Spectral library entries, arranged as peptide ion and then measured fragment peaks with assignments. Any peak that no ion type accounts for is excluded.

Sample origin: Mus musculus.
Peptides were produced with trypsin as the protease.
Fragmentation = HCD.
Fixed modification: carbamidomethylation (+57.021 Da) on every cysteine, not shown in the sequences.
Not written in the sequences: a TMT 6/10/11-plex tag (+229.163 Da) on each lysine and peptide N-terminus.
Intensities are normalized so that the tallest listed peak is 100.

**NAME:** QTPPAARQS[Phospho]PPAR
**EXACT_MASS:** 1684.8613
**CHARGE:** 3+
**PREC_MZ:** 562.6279
mass/charge rel_int     Ion
112.088     36          Imm-R-NH3
157.109     8           y1-H2O
158.093     15          y1-NH3
169.097     5           int. PA
175.119     85          y1
195.114     5           int. PP
230.171     47          cleaved tag
326.182     6           y3-NH3
330.234     20          a1
343.210     5           y3
358.229     30          b1
423.236     18          y4-NH3
431.284     8           a2
440.263     100         y4
459.279     51          b2
476.284     46          b7^2
509.286     6           y5-H3PO4
529.971     87          p-H3PO4^3
565.318     18          y11-H3PO4^2
574.824     89          b9-H3PO4^2
623.351     6           b10-H3PO4^2
795.454     6           b6
Confidence: 99%

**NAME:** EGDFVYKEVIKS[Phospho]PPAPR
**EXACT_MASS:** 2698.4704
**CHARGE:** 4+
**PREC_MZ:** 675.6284
mass/charge rel_int     Ion
102.056     4           Imm-E
112.088     9           Imm-R-NH3
120.081     16          Imm-F
136.076     19          Imm-Y
158.093     5           y1-NH3
175.119     21          y1
230.171     96          cleaved tag
255.145     24          y2-NH3
266.150     11          int. PPA
272.172     15          y2
331.218     5           a1
359.213     15          b1
440.263     8           y4
531.263     57          b3
537.316     100         y5
649.364     10          b7^2
666.062     4           b11^3
678.331     27          b4
713.887     21          b8^2
763.419     16          b9^2
763.921     18          b9^2 M+1
777.400     18          b5
940.459     8           b6
Confidence: 99%